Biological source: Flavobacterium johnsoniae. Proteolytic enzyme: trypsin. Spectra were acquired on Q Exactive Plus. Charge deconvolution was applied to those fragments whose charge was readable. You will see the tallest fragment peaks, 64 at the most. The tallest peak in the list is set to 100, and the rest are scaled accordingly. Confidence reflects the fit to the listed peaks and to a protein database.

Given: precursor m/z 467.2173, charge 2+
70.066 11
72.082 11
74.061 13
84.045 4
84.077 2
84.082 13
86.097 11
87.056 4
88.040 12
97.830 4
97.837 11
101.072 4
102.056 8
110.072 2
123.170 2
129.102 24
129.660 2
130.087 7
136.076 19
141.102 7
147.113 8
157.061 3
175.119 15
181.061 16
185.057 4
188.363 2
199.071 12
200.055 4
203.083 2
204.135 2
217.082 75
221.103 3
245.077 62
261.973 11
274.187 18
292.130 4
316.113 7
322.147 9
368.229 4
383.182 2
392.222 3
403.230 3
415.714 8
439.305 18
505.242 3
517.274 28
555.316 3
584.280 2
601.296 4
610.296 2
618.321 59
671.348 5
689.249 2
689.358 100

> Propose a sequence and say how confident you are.
DEATNEVR, 99%

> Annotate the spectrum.
y1 175.119; y2 274.187; y3 403.230; y4 517.274; y5 618.321; y6 689.358; b2 245.077; b3 316.113; y5-17 601.296; y6-18 671.348; a1 88.040; a2 217.082; imm V 72.082; imm T 74.061; imm E-18 84.045; imm N 87.056; imm E 102.056

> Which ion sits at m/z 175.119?
m/z: 175.119 | Ion: y1 | Description: the last residue (R), charge 1+

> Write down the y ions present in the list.
y1, y2, y3, y4, y5 and y6.

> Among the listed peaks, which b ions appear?
b2 and b3.

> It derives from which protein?
2-dehydro-3-deoxyphosphooctonate aldolase (SAMN05444388_10464, A0A1M5M7V9), residues 70 to 77.